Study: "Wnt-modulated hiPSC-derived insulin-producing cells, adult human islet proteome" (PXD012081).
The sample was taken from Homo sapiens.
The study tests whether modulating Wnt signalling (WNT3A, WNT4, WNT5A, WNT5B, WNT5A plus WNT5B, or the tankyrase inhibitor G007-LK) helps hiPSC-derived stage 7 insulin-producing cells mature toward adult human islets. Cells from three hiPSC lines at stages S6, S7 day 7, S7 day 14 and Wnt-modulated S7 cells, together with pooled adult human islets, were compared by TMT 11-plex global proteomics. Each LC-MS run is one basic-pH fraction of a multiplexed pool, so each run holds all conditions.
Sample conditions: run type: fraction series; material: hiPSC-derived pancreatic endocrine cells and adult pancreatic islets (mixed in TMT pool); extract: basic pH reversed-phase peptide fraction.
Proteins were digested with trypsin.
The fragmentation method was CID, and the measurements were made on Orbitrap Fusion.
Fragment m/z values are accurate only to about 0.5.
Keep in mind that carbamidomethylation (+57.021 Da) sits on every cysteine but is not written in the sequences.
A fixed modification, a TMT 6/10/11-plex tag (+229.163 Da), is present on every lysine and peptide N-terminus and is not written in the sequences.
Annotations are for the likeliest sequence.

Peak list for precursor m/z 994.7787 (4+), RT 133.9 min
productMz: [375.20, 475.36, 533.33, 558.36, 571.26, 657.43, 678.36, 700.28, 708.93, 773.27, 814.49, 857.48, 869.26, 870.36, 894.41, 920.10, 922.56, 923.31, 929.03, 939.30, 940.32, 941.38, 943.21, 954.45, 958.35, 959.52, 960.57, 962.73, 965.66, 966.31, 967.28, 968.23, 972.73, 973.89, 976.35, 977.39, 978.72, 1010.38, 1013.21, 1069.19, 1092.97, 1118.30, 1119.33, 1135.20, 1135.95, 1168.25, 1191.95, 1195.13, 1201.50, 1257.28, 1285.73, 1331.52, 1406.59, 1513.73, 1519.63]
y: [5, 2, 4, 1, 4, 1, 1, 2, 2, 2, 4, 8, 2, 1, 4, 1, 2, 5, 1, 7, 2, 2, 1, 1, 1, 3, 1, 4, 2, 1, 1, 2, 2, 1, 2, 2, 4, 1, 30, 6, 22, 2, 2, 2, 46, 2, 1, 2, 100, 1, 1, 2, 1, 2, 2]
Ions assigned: {"375.20": "y4", "571.26": "y6", "700.28": "y7", "814.49": "b18^3", "857.48": "b19^3", "939.30": "y10", "940.32": "y10 iso1", "978.72": "b16^2", "1013.21": "b24^3", "1092.97": "b27^3", "1135.95": "b28^3", "1201.50": "b30^3", "1519.63": "b24^2"}
Assignment: VLVHPPQDGEDEPTLVQKEPVEAAPAAEPVPAST
Confidence: 99%
Runners-up: -
Explained intensity: 74%; Backbone bonds with an ion: 7 of 33; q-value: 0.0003; Source protein: ATP-dependent Clp protease proteolytic subunit, mitochondrial (CLPP, Q16740); Observed mass: 3975.086 Da; Stretches of unproven order: V1-V16, Q17-K18, P20-A24, P25-A27, P29-V30, P31-T34